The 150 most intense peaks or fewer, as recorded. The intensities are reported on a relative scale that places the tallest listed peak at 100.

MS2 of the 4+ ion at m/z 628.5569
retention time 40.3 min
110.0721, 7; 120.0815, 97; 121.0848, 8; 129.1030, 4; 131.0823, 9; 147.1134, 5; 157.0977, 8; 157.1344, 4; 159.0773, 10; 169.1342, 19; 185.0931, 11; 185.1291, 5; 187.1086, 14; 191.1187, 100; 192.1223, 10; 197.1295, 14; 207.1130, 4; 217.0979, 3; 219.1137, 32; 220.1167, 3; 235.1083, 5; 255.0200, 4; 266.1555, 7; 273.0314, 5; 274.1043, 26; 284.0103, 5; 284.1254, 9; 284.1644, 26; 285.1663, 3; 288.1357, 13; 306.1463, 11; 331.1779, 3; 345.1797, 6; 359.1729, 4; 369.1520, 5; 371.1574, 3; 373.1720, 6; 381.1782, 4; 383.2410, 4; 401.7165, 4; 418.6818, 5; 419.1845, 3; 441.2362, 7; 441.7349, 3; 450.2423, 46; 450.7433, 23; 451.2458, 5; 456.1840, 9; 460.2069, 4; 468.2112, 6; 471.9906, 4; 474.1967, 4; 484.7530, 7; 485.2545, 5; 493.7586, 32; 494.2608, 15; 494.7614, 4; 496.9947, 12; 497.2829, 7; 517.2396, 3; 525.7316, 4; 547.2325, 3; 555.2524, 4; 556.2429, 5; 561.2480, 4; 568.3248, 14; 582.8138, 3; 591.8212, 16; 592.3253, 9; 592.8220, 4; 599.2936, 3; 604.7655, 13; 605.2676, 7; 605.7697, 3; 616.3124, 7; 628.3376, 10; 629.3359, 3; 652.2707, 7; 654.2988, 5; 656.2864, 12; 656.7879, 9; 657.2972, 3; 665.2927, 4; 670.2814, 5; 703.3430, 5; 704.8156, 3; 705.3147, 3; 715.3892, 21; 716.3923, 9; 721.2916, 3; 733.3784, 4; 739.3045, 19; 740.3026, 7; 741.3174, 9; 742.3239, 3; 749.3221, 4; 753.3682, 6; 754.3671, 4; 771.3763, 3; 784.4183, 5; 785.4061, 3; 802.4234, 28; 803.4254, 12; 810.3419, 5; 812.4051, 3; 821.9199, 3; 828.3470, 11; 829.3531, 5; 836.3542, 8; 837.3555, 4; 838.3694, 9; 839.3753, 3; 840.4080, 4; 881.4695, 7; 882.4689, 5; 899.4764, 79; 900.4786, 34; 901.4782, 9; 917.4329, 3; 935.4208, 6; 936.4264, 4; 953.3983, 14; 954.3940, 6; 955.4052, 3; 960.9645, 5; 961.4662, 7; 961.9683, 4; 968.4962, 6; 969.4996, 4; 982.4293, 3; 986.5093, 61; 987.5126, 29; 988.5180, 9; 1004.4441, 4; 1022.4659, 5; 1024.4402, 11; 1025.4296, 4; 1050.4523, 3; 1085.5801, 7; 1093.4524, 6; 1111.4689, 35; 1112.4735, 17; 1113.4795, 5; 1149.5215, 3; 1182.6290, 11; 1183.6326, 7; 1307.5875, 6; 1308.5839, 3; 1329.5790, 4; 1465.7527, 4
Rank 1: AFSADVSGSHSPGEPVSPSFANVHK [0.99]
Mods: none; Molecular formula: C110H163N31O37; Intensity explained: 72%; Organism: Homo sapiens; Residues whose order the peaks leave open: A1-F2, A4-V6, S7-S11, P12-E14, V23-H24
Assigned peaks: 110.0721 = Imm-H; 120.0815 = Imm-F; 121.0848 = Imm-F isotope; 129.1030 = y1-H2O+; 131.0823 = internal SA-CO; 147.1134 = y1+; 157.0977 = internal SP-CO; 159.0773 = internal SA; 169.1342 = internal PV-CO; 185.0931 = internal SP; 187.1086 = internal VS; 191.1187 = a2+; 192.1223 = a2+ isotope; 197.1295 = internal PV; 207.1130 = internal FS-CO; 217.0979 = internal FS-H2O; 219.1137 = b2+; 220.1167 = b2+ isotope; 235.1083 = internal FS; 274.1043 = internal SAD; 284.1254 = internal PGE; 284.1644 = internal PVS; 285.1663 = internal PVS isotope; 288.1357 = b3-H2O+; 306.1463 = b3+; 359.1729 = b4-H2O+; 369.1520 = internal SGSH; 371.1574 = internal SPGE; 373.1720 = internal SADV; 381.1782 = internal PGEP; 383.2410 = y3+; 401.7165 = y7++; 441.2362 = y8-H2O++; 441.7349 = y8-H2O++ isotope; 450.2423 = y8++; 450.7433 = y8++ isotope; 451.2458 = y8++ 2nd isotope; 474.1967 = b5-H2O+; 484.7530 = y9-H2O++; 485.2545 = y9-H2O++ isotope; 493.7586 = y9++; 494.2608 = y9++ isotope; 494.7614 = y9++ 2nd isotope; 497.2829 = y4+; 517.2396 = internal PSFAN; 568.3248 = y5+; 582.8138 = y11-H2O++; 591.8212 = y11++; 592.3253 = y11++ isotope; 592.8220 = y11++ 2nd isotope; 616.3124 = internal PSFANV; 656.2864 = b14-H2O++; 656.7879 = b14-H2O++ isotope; 665.2927 = b14++; 704.8156 = b15-H2O++; 705.3147 = b15-H2O++ isotope; 715.3892 = y6+; 716.3923 = y6+ isotope; 733.3784 = y14++; 784.4183 = y7-H2O+; 802.4234 = y7+; 803.4254 = y7+ isotope; 881.4695 = y8-H2O+; 882.4689 = y8-H2O+ isotope; 899.4764 = y8+; 900.4786 = y8+ isotope; 901.4782 = y8+ 2nd isotope; 960.9645 = y19++; 961.4662 = y19++ isotope; 961.9683 = y19++ 2nd isotope; 968.4962 = y9-H2O+; 969.4996 = y9-H2O+ isotope; 986.5093 = y9+; 987.5126 = y9+ isotope; 988.5180 = y9+ 2nd isotope; 1085.5801 = y10+; 1182.6290 = y11+; 1183.6326 = y11+ isotope; 1329.5790 = b14+; 1465.7527 = y14+

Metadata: This one is from Homo sapiens. These are HCD spectra.